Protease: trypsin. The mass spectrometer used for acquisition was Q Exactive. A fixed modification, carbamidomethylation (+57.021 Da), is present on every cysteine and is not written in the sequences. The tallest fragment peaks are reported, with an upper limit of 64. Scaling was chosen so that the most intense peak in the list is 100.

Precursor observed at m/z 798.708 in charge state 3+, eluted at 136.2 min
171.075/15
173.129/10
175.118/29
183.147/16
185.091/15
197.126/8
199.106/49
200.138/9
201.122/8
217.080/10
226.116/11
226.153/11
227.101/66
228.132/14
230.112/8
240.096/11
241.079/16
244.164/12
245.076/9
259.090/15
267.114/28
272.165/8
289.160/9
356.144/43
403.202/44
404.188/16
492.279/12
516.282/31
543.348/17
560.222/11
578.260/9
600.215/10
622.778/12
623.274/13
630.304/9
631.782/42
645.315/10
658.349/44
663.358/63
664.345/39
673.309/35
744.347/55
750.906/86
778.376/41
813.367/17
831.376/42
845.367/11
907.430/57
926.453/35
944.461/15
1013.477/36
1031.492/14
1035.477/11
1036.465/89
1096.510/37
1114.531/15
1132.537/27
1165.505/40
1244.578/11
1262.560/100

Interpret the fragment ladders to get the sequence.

Precursor at m/z 798.708 and 3+, hence neutral mass 2393.102 Da.

The y series goes from the C-terminus, and its starting value is water plus a proton (19.018):
y1 175.118: +156.100 = R
y2 289.160: +114.042 = N
y3 403.202: +114.042 = N
y4 516.282: +113.080 = L/I
y5 663.358: +147.076 = F
y6 778.376: +115.018 = D
y7 907.430: +129.054 = tentatively E
y8 1036.465: +129.035 = E
y9 1165.505: +129.040 = E
y10 1262.560: +97.055 = P
Gap from the last y ion to MH+: 1131.55 = residues not identified by this step

b-ion ladder, read starting at the N-terminus, from a single proton (1.007):
b? 560.222: +559.215 = residues not identified by this step
b? 673.309: +113.087 = L/I
b? 744.347: +71.038 = A
b? 831.376: +87.029 = S
b? 944.461: +113.085 = L/I
b? 1031.492: +87.031 = S
b? 1132.537: +101.045 = T

These steps get as far as (559.215 Da)LASLSTPEE(129.054 Da)DFLNNR, leaving the gaps open. Any L could be I.

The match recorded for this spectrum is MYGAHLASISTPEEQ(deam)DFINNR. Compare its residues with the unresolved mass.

- MYGAH: calculated 559.221, observed 559.215
- Q(deam): calculated 129.043, observed 129.054
The whole peptide comes to 2393.096 Da, against 2393.102 measured.

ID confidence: 0.98
Annotation: 173.129 (internal-SI-28) | 175.118 (y1) | 199.106 (internal-TP) | 200.138 (internal-IN-28) | 201.122 (internal-SI) | 217.080 (internal-Q(deam)D-28) | 227.101 (internal-PE) | 228.132 (internal-IN) | 241.079 (internal-EE-18) | 245.076 (internal-Q(deam)D) | 259.090 (internal-EE) | 267.114 (a2) | 289.160 (y2) | 356.144 (internal-PEE) | 403.202 (y3) | 516.282 (y4) | 560.222 (b5) | 600.215 (internal-PEEQ(deam)D) | 622.778 (y10-18^2+) | 623.274 (y10-17^2+) | 631.782 (y10^2+) | 645.315 (a6) | 663.358 (y5) | 673.309 (b6) | 744.347 (b7) | 778.376 (y6) | 813.367 (b8-18) | 831.376 (b8) | 907.430 (y7) | 926.453 (b9-18) | 944.461 (b9) | 1013.477 (b10-18) | 1031.492 (b10) | 1036.465 (y8) | 1114.531 (b11-18) | 1132.537 (b11) | 1165.505 (y9) | 1262.560 (y10)